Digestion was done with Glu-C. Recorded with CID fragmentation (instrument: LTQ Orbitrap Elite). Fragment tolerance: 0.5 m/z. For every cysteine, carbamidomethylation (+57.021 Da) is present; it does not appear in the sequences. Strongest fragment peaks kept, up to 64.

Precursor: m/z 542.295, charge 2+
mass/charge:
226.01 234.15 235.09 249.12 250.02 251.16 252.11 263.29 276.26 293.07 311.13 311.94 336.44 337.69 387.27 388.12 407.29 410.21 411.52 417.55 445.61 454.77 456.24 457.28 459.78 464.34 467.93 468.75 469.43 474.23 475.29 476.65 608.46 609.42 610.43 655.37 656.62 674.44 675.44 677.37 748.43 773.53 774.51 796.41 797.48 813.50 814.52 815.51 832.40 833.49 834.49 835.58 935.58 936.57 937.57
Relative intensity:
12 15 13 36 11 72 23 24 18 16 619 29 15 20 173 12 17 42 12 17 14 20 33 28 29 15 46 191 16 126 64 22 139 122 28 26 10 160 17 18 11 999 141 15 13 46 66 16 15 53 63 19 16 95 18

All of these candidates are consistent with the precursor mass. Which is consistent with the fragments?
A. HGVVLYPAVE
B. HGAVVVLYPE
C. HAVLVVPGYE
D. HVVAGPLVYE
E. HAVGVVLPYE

Chosen: D (HVVAGPLVYE). b and y ions that find a matching peak: 2 for A, 3 for B, 5 for C, 13 for D and 6 for E.

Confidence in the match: very strong
Annotated peaks: y2 +YE = 311.13, y3 +V = 410.21, b7 = 674.44, b8 +V = 773.53, b8(2+) = 387.27, b9 +Y = 936.57, b9(2+) = 468.75, b7 isotope = 675.44, b8 isotope = 774.51, b9 isotope = 937.57